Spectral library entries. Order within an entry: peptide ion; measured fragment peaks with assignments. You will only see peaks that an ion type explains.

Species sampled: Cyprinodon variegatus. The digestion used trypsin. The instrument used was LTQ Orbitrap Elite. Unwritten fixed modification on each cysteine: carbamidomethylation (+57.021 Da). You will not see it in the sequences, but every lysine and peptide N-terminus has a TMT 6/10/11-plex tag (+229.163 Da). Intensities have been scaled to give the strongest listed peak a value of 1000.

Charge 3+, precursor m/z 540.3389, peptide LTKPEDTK
1619.001: 756 (prec) / 1276.756: 150 (y(7)) / 1175.699: 95 (y(6)) / 1142.677: 270 (b(6)) / 818.446: 574 (y(5))
801.555: 115 (b(3)) / 800.437: 57 (y(5)-H2O) / 773.562: 201 (a(3)) / 721.391: 43 (y(4)) / 622.366: 27 (b(7) 2+)
592.350: 88 (y(3)) / 514.331: 32 (b(5) 2+) / 477.324: 298 (y(2)) / 459.314: 70 (y(2)-H2O) / 444.303: 90 (b(2))
416.307: 31 (a(2)) / 376.275: 149 (y(1)) / 343.254: 173 (b(1)) / 315.260: 193 (a(1)) / 230.170: 1000 (whole tag)
Match probability: 0.99